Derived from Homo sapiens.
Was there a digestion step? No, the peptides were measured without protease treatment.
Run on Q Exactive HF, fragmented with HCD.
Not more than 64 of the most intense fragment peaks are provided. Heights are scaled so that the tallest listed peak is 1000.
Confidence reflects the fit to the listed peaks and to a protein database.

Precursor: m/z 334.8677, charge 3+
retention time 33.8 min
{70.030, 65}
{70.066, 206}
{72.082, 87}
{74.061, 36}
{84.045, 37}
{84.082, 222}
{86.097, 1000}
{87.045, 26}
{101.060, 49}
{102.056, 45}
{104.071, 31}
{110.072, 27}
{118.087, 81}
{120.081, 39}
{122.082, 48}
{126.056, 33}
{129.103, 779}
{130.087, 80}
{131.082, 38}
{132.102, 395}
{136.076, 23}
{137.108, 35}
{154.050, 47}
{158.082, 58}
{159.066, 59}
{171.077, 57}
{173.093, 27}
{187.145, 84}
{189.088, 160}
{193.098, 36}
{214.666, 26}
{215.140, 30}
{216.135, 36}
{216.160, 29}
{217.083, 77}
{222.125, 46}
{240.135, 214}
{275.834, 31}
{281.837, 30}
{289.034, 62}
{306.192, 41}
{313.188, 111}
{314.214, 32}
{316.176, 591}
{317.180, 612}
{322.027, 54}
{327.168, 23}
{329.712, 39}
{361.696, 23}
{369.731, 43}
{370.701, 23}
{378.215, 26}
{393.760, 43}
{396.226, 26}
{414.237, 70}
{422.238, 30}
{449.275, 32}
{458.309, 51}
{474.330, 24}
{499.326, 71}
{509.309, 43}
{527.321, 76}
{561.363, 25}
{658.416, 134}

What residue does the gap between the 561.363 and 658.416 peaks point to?
For a gap of 97.053, the match is proline (P), with residue mass 97.053.

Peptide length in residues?
It has 9 residues.

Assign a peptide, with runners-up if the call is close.
SEKPSKTLL - 99%

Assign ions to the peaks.
imm. P (70.066), imm. T (74.061), imm. E-H2O (84.045), imm. K-NH3 (84.082), imm. L/I (86.097), imm. E (102.056), y1 (132.102), b3++ (173.093), internal TL-CO (187.145), a2 (189.088), internal TL (215.140), internal SK (216.135), b2 (217.083), internal KPS (313.188), a3 (317.180), b3-H2O (327.168), y6++ (329.712), b7-H2O++ (370.701), y7++ (393.760), internal PSKT (414.237), y8-H2O++ (449.275), y4 (474.330), internal PSKTL (527.321), y5 (561.363), y6 (658.416)

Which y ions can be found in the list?
y1, y4, y5, y6 and y7.

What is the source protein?
Zinc finger RNA-binding protein (ZFR, Q96KR1), residues 813 to 821.

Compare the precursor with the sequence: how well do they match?
The m/z calculates to 334.8658, so the error is +5.5 ppm.

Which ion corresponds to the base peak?
m/z 86.097 represents imm. L/I, namely the immonium ion of leucine or isoleucine.